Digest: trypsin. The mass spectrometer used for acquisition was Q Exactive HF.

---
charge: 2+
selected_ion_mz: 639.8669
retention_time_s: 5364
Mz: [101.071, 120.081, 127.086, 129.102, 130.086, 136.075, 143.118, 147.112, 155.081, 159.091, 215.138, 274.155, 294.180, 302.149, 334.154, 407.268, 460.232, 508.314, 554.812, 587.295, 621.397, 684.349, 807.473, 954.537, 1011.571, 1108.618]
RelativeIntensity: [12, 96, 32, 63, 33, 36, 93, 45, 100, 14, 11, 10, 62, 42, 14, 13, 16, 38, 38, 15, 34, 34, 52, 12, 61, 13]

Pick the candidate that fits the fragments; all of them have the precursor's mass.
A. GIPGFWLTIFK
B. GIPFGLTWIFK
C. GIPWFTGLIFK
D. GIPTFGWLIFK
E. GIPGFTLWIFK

A, peptide GIPGFWLTIFK.

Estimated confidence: almost certain, 99%
Assigned peaks: int PG = 155.081, F immonium = 120.081, a2 = 143.118, y1-H2O = 129.102, y2 = 294.180, y8 = 1011.571, y6 = 807.473, y1 = 147.112, int PGF = 302.149, y9++ = 554.812, y4 = 508.314, y5 = 621.397, y1-NH3 = 130.086, int PG-CO = 127.086, W immonium = 159.091, int FW = 334.154, y9 = 1108.618, y3 = 407.268, y7 = 954.537, int LT = 215.138